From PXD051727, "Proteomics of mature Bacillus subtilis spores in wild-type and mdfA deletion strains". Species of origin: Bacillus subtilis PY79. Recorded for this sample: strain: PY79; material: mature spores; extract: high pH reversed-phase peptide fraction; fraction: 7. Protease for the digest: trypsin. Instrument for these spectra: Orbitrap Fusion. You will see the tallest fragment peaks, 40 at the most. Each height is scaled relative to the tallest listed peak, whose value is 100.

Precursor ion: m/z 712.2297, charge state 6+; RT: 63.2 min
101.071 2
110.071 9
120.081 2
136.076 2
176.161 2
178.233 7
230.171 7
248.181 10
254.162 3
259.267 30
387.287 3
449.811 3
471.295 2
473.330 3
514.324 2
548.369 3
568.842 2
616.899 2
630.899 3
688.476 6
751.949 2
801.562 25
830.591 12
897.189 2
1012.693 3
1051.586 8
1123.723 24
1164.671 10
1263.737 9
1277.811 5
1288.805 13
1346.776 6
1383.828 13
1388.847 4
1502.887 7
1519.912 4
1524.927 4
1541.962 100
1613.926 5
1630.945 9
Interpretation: [TMT6plex]-K[TMT6plex]TLPPQHQNQQPGFEYLM[Oxidation]DPRPVFDK[TMT6plex]PK[TMT6plex]
Estimated confidence: fairly confident, 90%
Molecular formula: C184[13C]16H311N45[15N]4O51S
Monoisotopic mass: 4267.3387 Da
Precursor mass error: -1.0 ppm
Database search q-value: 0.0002
Species: Bacillus subtilis
Fragment assignments: y2 473.330; y3 830.591; y7 1288.805; y9 1541.962; b2 688.476; b3 801.562; b4^2+ 449.811; b6 1123.723; b7^2+ 630.899; b8 1388.847; b9 1502.887; b9^2+ 751.949; b10 1630.945; y9-NH3 1524.927; b10-NH3 1613.926; internal PR 254.162; Q immonium 101.071; H immonium 110.071; F immonium 120.081; Y immonium 136.076; intact tag 230.171